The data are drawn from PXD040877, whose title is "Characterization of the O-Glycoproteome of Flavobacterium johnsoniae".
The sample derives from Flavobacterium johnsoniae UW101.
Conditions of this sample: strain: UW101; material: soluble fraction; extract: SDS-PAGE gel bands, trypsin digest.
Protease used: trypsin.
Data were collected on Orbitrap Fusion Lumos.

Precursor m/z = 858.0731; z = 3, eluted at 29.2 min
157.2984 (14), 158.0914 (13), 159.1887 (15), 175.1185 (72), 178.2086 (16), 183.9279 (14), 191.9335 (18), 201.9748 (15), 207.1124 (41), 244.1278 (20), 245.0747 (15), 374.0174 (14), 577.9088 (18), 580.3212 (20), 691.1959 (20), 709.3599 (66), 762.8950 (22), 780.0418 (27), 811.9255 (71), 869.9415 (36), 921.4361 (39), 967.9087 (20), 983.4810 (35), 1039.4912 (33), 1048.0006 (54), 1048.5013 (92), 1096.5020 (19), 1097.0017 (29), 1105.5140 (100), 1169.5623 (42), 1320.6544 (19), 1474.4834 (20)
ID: AYKDENNDVWLFRPDENYKR
Confidence: fairly high
Mods: none
Monoisotopic mass: 2571.2142 Da
Cleavages seen: 9 of 19
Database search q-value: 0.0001
Source protein: Branched-chain-amino-acid aminotransferase (Fjoh_4770, A5FAK5)
Position in protein: 79-98
Protein's organism: Flavobacterium johnsoniae
Order not fixed by the main ion series: A1-Y2, N6-D8, V9-R13, P14-D15, N17-K19
Peaks accounted for: 158.0914 is y1-NH3, 175.1185 is y1, 207.1124 is a2, 244.1278 is int KD, 245.0747 is int DE, 580.3212 is y4, 709.3599 is y5, 780.0418 is y18+++, 811.9255 is y12++, 921.4361 is y7, 983.4810 is y15++, 1039.4912 is y16-NH3++, 1048.0006 is y16++, 1048.5013 is y16++ isotope, 1096.5020 is y17-H2O++, 1097.0017 is y17-NH3++, 1105.5140 is y17++, 1169.5623 is y18++, 1320.6544 is y10-NH3